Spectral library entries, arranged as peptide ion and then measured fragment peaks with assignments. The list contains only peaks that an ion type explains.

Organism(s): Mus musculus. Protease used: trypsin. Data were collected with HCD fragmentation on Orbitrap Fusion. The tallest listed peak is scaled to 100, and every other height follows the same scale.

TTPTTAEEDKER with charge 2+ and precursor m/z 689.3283
• mz 171.114 abund 36.5 internal TP-CO
• mz 175.110 abund 73.5 a2
• mz 199.107 abund 31.7 internal TP
• mz 203.102 abund 37.9 b2
• mz 282.147 abund 33.6 b3-H2O
• mz 432.262 abund 30.5 y3
• mz 480.232 abund 30.7 y8-H2O²⁺
• mz 539.756 abund 39.9 y9²⁺
• mz 579.285 abund 29.6 y10-H2O²⁺
• mz 588.275 abund 66.1 y10²⁺
• mz 588.779 abund 75.3 y10²⁺ isotope
• mz 676.338 abund 30.4 y5
• mz 805.374 abund 43.5 y6
• mz 876.403 abund 80.1 y7
• mz 977.443 abund 100.0 y8
• mz 1078.505 abund 60.2 y9
• mz 1175.553 abund 97.5 y10
Assignment confidence: 99%

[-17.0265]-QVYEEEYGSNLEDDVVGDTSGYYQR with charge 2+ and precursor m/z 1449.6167
• mz 175.119 abund 18.4 y1
• mz 241.083 abund 13.5 internal EE-H2O
• mz 259.093 abund 35.4 internal EE
• mz 265.121 abund 4.5 internal YE-CO
• mz 286.150 abund 5.8 y2-NH3
• mz 292.128 abund 3.4 internal YQ
• mz 293.114 abund 39.4 internal YE
• mz 303.178 abund 12.4 y2
• mz 346.178 abund 4.5 a3
• mz 370.125 abund 11.6 internal EEE-H2O
• mz 372.188 abund 2.8 internal GSNL
• mz 374.173 abund 24.3 b3
• mz 388.137 abund 16.0 internal EEE
• mz 404.148 abund 10.6 internal YEE-H2O
• mz 422.158 abund 33.5 internal YEE
• mz 449.217 abund 6.7 y3-NH3
• mz 466.242 abund 28.3 y3
• mz 475.216 abund 4.3 a4
• mz 503.216 abund 25.9 b4
• mz 551.198 abund 12.9 internal YEEE
• mz 614.256 abund 5.3 b5-H2O
• mz 632.257 abund 25.4 b5
• mz 686.326 abund 20.2 y5
• mz 743.286 abund 5.4 b6-H2O
• mz 761.302 abund 23.1 b6
• mz 773.356 abund 20.9 y6
• mz 857.381 abund 3.3 y7-NH3
• mz 874.407 abund 62.3 y7
• mz 924.369 abund 4.2 b7
• mz 989.433 abund 13.1 y8
• mz 1028.437 abund 7.8 y9-H2O
• mz 1046.453 abund 100.0 y9
• mz 1145.524 abund 51.6 y10
• mz 1244.592 abund 21.1 y11
• mz 1295.553 abund 7.0 b11
• mz 1359.630 abund 13.9 y12
• mz 1457.625 abund 3.6 y13-NH3
• mz 1474.651 abund 15.8 y13
• mz 1586.664 abund 6.4 y14-NH3
• mz 1603.685 abund 16.4 y14
Assignment confidence: 99%

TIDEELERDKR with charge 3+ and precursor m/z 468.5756
• mz 158.092 abund 4.0 y1-NH3
• mz 175.119 abund 41.6 y1
• mz 187.144 abund 100.0 a2
• mz 197.128 abund 2.9 b2-H2O
• mz 215.139 abund 6.6 b2
• mz 217.082 abund 8.1 internal DE-CO
• mz 229.120 abund 2.5 internal ID
• mz 245.077 abund 10.3 internal DE
• mz 259.092 abund 2.1 internal EE
• mz 286.186 abund 3.4 y2-NH3
• mz 287.675 abund 3.9 y4²⁺
• mz 303.214 abund 80.1 y2
• mz 374.119 abund 7.1 internal DEE
• mz 408.738 abund 4.3 y6²⁺
• mz 418.239 abund 2.5 y3
• mz 464.746 abund 2.0 y7-NH3²⁺
• mz 473.260 abund 5.6 y7²⁺
• mz 514.264 abund 4.8 internal LERD
• mz 528.777 abund 3.1 y8-H2O²⁺
• mz 529.272 abund 4.4 y8-NH3²⁺
• mz 537.780 abund 11.8 y8²⁺
• mz 586.293 abund 2.6 y9-H2O²⁺
• mz 586.781 abund 6.1 y9-NH3²⁺
• mz 595.295 abund 32.3 y9²⁺
• mz 643.320 abund 5.3 y10-NH3²⁺
• mz 651.837 abund 4.5 y10²⁺
• mz 686.355 abund 4.9 y5-NH3
• mz 928.485 abund 3.2 y7-NH3
Assignment confidence: 99%

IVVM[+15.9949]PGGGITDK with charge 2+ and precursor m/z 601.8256
• mz 129.102 abund 55.7 y1-H2O
• mz 130.086 abund 14.5 y1-NH3
• mz 147.112 abund 26.4 y1
• mz 185.165 abund 43.7 a2
• mz 213.160 abund 50.2 b2
• mz 262.142 abund 7.5 y2
• mz 269.126 abund 7.5 internal PGGG
• mz 312.231 abund 15.4 b3
• mz 363.192 abund 21.7 y3
• mz 372.694 abund 11.1 y8²⁺
• mz 382.208 abund 13.2 internal PGGGI
• mz 476.269 abund 8.4 y4
• mz 647.324 abund 14.9 y7
• mz 726.378 abund 9.8 y8-H2O
• mz 744.391 abund 100.0 y8
• mz 827.431 abund 11.3 y9-CH4SO
• mz 891.438 abund 9.6 y9
• mz 926.491 abund 11.7 y10-CH4SO
• mz 990.491 abund 14.3 y10
Assignment confidence: 99%

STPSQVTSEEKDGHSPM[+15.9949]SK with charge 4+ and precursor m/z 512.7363
• mz 161.092 abund 91.0 a2
• mz 171.077 abund 14.4 b2-H2O
• mz 189.087 abund 100.0 b2
• mz 234.143 abund 20.7 y2
• mz 295.140 abund 61.5 internal PSQ-H2O
• mz 313.152 abund 48.1 internal PSQ
• mz 381.185 abund 28.4 y3
• mz 412.222 abund 36.4 internal PSQV
• mz 414.234 abund 50.7 y4-CH4SO
• mz 460.226 abund 19.9 y4-H2O
• mz 478.234 abund 97.8 y4
• mz 501.268 abund 40.7 y5-CH4SO
• mz 547.248 abund 26.2 y5-H2O
• mz 548.236 abund 20.9 y5-NH3
• mz 557.258 abund 26.5 y10-H2O²⁺
• mz 565.267 abund 38.2 y5
• mz 566.263 abund 32.5 y10²⁺
• mz 621.786 abund 22.0 y11-H2O²⁺
• mz 665.296 abund 23.2 b13-NH3²⁺
• mz 674.303 abund 39.0 y12²⁺
• mz 692.821 abund 31.4 y13-CH4SO²⁺
• mz 724.822 abund 59.6 y13²⁺
• mz 759.345 abund 36.9 y7
• mz 774.363 abund 45.8 y14²⁺
• mz 810.377 abund 29.6 y8-CH4SO
• mz 881.896 abund 24.9 y16²⁺
Assignment confidence: 99%